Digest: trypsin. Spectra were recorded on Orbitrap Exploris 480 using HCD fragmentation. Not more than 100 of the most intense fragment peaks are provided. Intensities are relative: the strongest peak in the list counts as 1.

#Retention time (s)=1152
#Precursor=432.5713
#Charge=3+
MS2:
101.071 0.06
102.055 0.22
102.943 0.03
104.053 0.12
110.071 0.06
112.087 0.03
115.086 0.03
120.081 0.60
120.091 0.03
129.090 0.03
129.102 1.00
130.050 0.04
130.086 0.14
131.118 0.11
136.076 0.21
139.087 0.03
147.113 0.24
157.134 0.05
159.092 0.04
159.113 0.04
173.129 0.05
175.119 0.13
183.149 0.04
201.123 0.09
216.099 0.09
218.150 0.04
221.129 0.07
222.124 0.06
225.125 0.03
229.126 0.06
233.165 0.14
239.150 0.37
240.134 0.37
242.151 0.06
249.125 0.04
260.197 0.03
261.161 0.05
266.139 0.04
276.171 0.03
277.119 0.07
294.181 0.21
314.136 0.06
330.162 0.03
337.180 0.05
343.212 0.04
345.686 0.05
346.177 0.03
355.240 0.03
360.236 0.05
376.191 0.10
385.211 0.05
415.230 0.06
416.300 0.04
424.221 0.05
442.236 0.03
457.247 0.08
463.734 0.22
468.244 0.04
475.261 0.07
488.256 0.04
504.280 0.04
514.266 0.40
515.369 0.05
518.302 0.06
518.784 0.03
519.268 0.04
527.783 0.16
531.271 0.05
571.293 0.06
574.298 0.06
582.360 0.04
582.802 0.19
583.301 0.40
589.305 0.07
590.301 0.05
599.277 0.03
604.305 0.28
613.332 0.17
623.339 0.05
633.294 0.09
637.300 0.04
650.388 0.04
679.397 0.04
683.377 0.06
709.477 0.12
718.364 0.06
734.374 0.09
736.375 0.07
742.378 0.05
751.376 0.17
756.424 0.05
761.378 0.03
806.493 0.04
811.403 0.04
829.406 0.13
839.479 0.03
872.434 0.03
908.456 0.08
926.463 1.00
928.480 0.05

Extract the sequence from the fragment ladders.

Since the precursor at m/z 432.5713 has charge 3+, its neutral mass is 1294.692 Da.

For the y series, read from the C-terminus and start from water plus a proton (19.018):
y1 147.113: +128.095 = K
y2 294.181: +147.068 = F
y3 457.247: +163.066 = Y
y4 514.266: +57.019 = G
y5 613.332: +99.066 = V
y6 742.378: +129.046 = E
y7 829.406: +87.028 = S
y8 926.463: +97.057 = P
From: last y ion; to: whole peptide (MH+); difference: 369.24 = a gap that this step does not resolve

The b series goes from the N-terminus, and its starting value is a proton (1.007):
b2 242.151: +241.144 = a mass that would fit L/I + Q
b ion 683.377: +441.226 = a gap that this step does not resolve

Between the cleavages of b 242.151 and y 926.463, by the precursor mass: 128.09 = K

What the steps support is (241.144 Da)KPSEVGYFK; they leave the rest open.

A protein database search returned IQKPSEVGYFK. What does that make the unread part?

IQ weighs 241.143, for the gap of 241.144.
Its calculated mass is 1294.692 Da, and the precursor gives 1294.692.

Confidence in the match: secure, 99%
Ion assignments: 101.071 (Imm-Q), 102.055 (Imm-E), 120.081 (Imm-F), 129.102 (y_1-H2O), 130.086 (y_1-NH3), 136.076 (Imm-Y), 147.113 (y_1), 225.125 (b_2-NH3), 229.126 (y_3²⁺), 242.151 (b_2), 249.125 (y_4-NH3²⁺), 276.171 (y_2-H2O), 294.181 (y_2), 314.136 (int PSE), 457.247 (y_3), 463.734 (y_8²⁺), 514.266 (y_4), 518.784 (y_9-H2O²⁺), 519.268 (y_9-NH3²⁺), 527.783 (y_9²⁺), 582.802 (y_10-H2O²⁺), 583.301 (y_10-NH3²⁺), 613.332 (y_5), 683.377 (b_6), 742.378 (y_6), 811.403 (y_7-H2O), 829.406 (y_7), 908.456 (y_8-H2O), 926.463 (y_8)